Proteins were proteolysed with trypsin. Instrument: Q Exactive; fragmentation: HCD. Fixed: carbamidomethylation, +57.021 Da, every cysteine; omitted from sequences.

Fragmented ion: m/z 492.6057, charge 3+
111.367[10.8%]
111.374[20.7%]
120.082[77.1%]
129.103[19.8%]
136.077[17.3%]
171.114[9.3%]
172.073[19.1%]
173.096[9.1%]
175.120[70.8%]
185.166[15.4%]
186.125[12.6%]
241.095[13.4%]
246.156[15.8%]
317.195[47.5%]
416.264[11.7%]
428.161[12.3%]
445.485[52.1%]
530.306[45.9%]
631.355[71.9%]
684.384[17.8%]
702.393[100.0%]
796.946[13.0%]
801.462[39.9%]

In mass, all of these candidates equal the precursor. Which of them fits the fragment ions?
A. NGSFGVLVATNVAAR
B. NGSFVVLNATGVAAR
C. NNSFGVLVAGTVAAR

Answer: A (NGSFGVLVATNVAAR). Totals of matched b and y ions: 9 for A, 5 for B and 4 for C.

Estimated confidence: 99%
Annotated peaks:
- imm. F, 120.082
- internal VA, 171.114
- b_2, 172.073
- y_1, 175.120
- b_3-18, 241.095
- y_2, 246.156
- y_3, 317.195
- y_4, 416.264
- y_5, 530.306
- y_6, 631.355
- y_7-18, 684.384
- y_7, 702.393
- y_8, 801.462